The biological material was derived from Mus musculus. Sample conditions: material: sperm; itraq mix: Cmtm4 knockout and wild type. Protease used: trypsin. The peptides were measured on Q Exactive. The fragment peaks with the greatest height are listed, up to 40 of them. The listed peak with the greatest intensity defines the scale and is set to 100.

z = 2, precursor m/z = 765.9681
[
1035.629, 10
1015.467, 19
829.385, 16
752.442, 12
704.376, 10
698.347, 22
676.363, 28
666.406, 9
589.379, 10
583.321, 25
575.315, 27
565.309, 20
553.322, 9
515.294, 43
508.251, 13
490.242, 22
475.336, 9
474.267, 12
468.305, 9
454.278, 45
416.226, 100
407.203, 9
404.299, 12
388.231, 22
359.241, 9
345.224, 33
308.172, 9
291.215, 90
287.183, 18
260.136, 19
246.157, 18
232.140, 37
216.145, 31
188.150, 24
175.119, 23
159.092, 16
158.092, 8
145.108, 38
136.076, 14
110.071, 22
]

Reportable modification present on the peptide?
Yes, it carries an iTRAQ 4-plex tag on the N-terminus and an iTRAQ 4-plex tag on K11.

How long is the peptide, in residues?
Residues: 11.

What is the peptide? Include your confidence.
(itraq4)-TIHGLIYNALK(itraq4)
How sure: near certain, 99%

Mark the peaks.
291.215 y1, 404.299 y2, 475.336 y3, 589.379 y4, 752.442 y5, 1035.629 y8, 246.157 b1, 359.241 b2, 553.322 b4, 666.406 b5, 468.305 a3, 308.172 internal-IHG, 110.071 imm H, 136.076 imm Y, 145.108 cleaved tag

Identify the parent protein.
Serine/threonine-protein phosphatase 2A 56 kDa regulatory subunit gamma isoform (Ppp2r5c, Q60996), residues 385 to 395 (not unique: other genes encoding it, 1).

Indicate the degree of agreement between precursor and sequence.
Error in ppm: +2.8 (calculated m/z 765.9659).